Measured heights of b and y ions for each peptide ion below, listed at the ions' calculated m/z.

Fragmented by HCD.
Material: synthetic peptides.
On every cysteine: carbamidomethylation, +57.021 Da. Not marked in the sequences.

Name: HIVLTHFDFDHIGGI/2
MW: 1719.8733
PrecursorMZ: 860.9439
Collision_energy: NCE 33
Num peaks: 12
251.150 100 b2
350.219 39 b3
463.303 20 b4
496.288 15 y5
613.304 34 b10^2
681.833 34 b11^2
1020.479 13 y9
1157.537 13 y10
1225.600 43 b10
1258.585 14 y11
1371.669 13 y12
1470.738 22 y13

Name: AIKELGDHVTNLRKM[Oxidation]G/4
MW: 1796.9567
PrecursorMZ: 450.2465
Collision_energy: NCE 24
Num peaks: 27
185.128 10 b2
223.075 1 y2
313.223 1 b3
351.170 1 y3
357.862 11 y9^3
364.203 1 b7^2
396.205 2 y10^3
415.212 3 y11^3
418.226 7 y7^2
432.732 17 b8^2
442.266 3 b4
452.907 12 y12^3
467.761 11 y8^2
482.267 1 b9^2
483.272 1 b13^3
495.921 7 y13^3
507.271 1 y4
525.970 2 b14^3
536.290 4 y9^2
538.619 100 y14^3
555.350 1 b5
576.314 5 y15^3
622.314 4 y11^2
678.856 5 y12^2
727.398 2 b7
743.378 6 y13^2
835.445 3 y7

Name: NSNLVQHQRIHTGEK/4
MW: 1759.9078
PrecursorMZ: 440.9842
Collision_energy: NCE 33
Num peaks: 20
147.113 70 y1
202.082 38 b2
217.616 6 y4^2
276.155 7 y2
316.125 8 b3
333.177 22 y3
369.200 19 y9^3
397.201 9 b7^2
411.886 9 y10^3
429.209 7 b4
434.225 38 y4
444.909 28 y11^3
482.604 22 y12^3
484.767 42 y8^2
553.297 100 y9^2
571.283 16 y5
617.326 69 y10^2
666.860 82 y11^2
723.402 23 y12^2
968.527 14 y8

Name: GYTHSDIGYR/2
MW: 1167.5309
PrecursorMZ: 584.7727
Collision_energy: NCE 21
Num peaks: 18
175.119 6 y1
221.092 10 b2
322.140 11 b3
338.182 2 y2
395.204 11 y3
424.206 66 y7^2
459.199 21 b4
474.730 100 y8^2
508.288 40 y4
546.231 10 b5
556.262 8 y9^2
623.315 15 y5
661.258 32 b6
710.347 44 y6
774.342 7 b7
831.363 2 b8
847.406 22 y7
948.453 11 y8

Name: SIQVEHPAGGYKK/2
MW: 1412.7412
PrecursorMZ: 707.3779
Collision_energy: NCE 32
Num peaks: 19
147.113 53 y1
201.123 36 b2
275.208 12 y2
329.182 59 b3
428.250 15 b4
543.291 9 y10^2
552.314 9 y5
557.293 11 b5
607.320 25 y11^2
623.351 7 y6
663.862 9 y12^2
694.352 20 b6
720.404 100 y7
857.463 40 y8
862.442 10 b8
986.505 37 y9
1085.574 38 y10
1139.548 12 b11
1213.632 16 y11

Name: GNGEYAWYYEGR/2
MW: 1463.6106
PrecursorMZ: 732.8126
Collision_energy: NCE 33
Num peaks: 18
172.072 23 b2
175.119 8 y1
229.093 20 b3
232.140 31 y2
358.136 8 b4
361.183 14 y3
437.198 2 y6^2
521.199 1 b5
524.246 44 y4
592.236 2 b6
687.310 81 y5
778.315 1 b7
873.389 100 y6
941.379 1 b8
944.426 86 y7
1107.489 65 y8
1236.532 9 y9
1293.553 14 y10

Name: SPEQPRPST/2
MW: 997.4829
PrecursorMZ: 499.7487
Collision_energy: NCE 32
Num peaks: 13
120.066 2 y1
185.092 21 b2
279.156 2 y5^2
304.150 4 y3
314.135 13 b3
442.193 8 b4
456.233 35 y8^2
460.251 4 y4
557.304 100 y5
685.363 38 y6
695.347 5 b6
814.405 47 y7
911.458 5 y8

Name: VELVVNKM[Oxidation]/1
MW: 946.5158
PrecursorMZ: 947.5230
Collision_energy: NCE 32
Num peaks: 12
166.053 4 y1
229.118 46 b2
294.148 34 y2
342.202 100 b3
408.191 48 y3
441.271 68 b4
507.260 30 y4
540.339 15 b5
606.328 8 y5
654.382 5 b6
719.412 7 y6
782.477 4 b7

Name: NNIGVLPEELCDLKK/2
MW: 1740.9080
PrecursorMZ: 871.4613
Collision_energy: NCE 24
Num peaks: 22
147.113 6 y1
229.093 50 b2
275.208 2 y2
342.177 29 b3
388.292 3 y3
399.199 17 b4
453.242 5 y7^2
498.267 26 b5
611.351 19 b6
622.831 2 y10^2
663.349 5 y5
700.876 8 y12^2
757.418 17 y13^2
776.433 4 y6
814.440 2 y14^2
905.476 3 y7
1034.519 3 y8
1131.571 100 y9
1244.656 43 y10
1343.724 6 y11
1400.745 50 y12
1513.829 3 y13